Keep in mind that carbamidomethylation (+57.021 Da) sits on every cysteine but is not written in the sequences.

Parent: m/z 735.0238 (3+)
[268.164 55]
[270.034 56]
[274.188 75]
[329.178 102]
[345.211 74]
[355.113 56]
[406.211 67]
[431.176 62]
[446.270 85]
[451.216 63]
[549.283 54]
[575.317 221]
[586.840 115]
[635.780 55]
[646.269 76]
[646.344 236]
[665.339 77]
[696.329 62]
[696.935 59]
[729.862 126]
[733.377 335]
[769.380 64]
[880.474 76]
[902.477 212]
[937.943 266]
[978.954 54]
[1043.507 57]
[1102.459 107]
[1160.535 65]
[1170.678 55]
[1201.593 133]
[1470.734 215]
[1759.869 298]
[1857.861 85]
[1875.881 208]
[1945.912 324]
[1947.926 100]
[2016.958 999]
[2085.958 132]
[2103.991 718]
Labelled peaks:
y4 446.270
y5 575.317
y6 646.344
y7 733.377
y9 1043.507
y11 1201.593
y12++ 665.339
y13++ 729.862
y16 1759.869
y17++ 937.943
y18 1945.912
y19 2016.958
y20 2103.991
b4 329.178
b12 1160.535
y17-NH3 1857.861
y20-H2O 2085.958
internal TEAE 431.176
Peptide: VSAADTEAEKGTYFSAESALR (confidence 99%)
Elemental formula: C94H147N25O36
Calculated monoisotopic mass: 2202.0441 Da
Backbone bonds with an ion: 13 of 20
Species: Caulobacter vibrioides
Precursor neutral mass: 2202.050 Da

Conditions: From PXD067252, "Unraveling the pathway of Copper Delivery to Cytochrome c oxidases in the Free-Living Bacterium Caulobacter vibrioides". The biological source of the sample is Caulobacter vibrioides NA1000. Sample details: strain: NA1000; material: whole cells. Digestion was done with trypsin. Acquired on timsTOF Pro.